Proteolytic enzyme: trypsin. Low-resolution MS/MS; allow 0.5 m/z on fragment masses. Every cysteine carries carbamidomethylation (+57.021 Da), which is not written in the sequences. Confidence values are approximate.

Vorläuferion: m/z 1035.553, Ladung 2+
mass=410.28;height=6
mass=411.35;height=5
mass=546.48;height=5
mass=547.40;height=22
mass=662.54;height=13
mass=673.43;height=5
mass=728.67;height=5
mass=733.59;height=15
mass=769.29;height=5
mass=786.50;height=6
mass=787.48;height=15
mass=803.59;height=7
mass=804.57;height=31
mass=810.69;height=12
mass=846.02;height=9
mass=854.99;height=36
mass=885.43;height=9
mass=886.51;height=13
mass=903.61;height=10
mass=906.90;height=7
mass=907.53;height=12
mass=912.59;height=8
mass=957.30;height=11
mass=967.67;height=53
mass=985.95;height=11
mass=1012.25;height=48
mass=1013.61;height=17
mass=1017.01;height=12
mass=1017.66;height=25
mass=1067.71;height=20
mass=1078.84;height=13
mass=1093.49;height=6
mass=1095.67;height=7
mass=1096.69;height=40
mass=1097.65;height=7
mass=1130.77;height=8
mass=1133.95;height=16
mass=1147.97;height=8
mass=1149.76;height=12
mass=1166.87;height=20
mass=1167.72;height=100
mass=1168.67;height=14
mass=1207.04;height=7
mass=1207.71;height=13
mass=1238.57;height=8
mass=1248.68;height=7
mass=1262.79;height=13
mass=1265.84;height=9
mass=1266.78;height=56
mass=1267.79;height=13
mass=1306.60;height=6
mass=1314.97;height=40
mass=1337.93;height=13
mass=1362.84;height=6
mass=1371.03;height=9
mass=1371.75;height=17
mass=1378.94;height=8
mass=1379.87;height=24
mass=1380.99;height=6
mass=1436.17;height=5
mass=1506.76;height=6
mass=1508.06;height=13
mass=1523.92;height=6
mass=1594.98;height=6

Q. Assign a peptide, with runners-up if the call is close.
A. VFDNSQLVAEYAADIIR(+10)K(+8) (very high, 99%)

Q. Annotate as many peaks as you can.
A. 547.40 (y4), 662.54 (y5), 673.43 (b6-18), 733.59 (y6), 786.50 (b7-18), 787.48 (b7-17), 804.57 (y7), 846.02 (y15-18(2+)), 854.99 (y15(2+)), 885.43 (b8-18), 886.51 (b8-17), 903.61 (b8), 912.59 (y16(2+)), 967.67 (y8), 1096.69 (y9), 1097.65 (y9+i), 1149.76 (y10-18), 1167.72 (y10), 1168.67 (y10+i), 1248.68 (b11-18), 1266.78 (y11), 1267.79 (y11+i), 1362.84 (y12-17), 1379.87 (y12), 1380.99 (y12+i), 1506.76 (b14-17), 1508.06 (y13), 1523.92 (b14), 1594.98 (y14)

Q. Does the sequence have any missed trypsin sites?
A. There are none.

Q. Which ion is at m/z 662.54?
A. The ion y5 accounts for m/z 662.54: the last 5 residues (DIIRK), charge 1+.

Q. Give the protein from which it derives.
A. Uncharacterized protein (NWMN_1746, A0A0H3KHB9), residues 7 to 24.

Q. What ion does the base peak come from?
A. You are looking at y10 at m/z 1167.72, which corresponds to the last 10 residues (AEYAADIIRK), charge 1+.